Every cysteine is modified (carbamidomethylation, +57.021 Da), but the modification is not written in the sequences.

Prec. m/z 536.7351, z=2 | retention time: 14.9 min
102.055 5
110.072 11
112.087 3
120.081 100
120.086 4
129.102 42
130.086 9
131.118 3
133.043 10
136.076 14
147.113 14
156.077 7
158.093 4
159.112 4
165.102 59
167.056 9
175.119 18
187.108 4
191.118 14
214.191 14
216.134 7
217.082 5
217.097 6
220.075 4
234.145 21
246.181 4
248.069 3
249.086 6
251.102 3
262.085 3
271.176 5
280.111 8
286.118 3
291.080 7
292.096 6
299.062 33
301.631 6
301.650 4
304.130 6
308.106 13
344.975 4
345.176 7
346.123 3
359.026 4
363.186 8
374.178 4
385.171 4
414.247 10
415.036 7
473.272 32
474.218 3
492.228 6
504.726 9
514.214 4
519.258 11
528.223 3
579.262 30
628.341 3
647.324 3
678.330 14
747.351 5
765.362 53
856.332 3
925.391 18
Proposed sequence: FCSVSEESK
How sure: firm
Modifications: only the fixed ones
Chemical formula: C44H69N11O18S
Matched intensity: 54%
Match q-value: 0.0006
Source protein: Inactive serine protease 35 (prss35.L, A0A1L8G9B6)
Assignments: {"147.113": "y1", "234.145": "y2", "363.186": "y3", "492.228": "y4", "579.262": "y5", "678.330": "y6", "765.362": "y7", "925.391": "y8", "308.106": "b2", "129.102": "y1-18", "130.086": "y1-17", "216.134": "y2-18", "345.176": "y3-18", "474.218": "y4-18", "747.351": "y7-18", "374.178": "y7-18^2+", "280.111": "a2", "528.223": "parent-17^2+", "159.112": "internal SV-28", "187.108": "internal SV", "217.082": "internal SE", "220.075": "internal CS-28", "248.069": "internal CS", "346.123": "internal SEE", "102.055": "immonium E", "120.081": "immonium F", "133.043": "immonium C(cam)"}

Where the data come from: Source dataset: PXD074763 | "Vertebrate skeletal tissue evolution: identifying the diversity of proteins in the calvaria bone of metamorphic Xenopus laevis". The sample comes from Xenopus laevis. The peptides come from proteins digested with trypsin. Data were collected with HCD fragmentation on Q Exactive HF-X.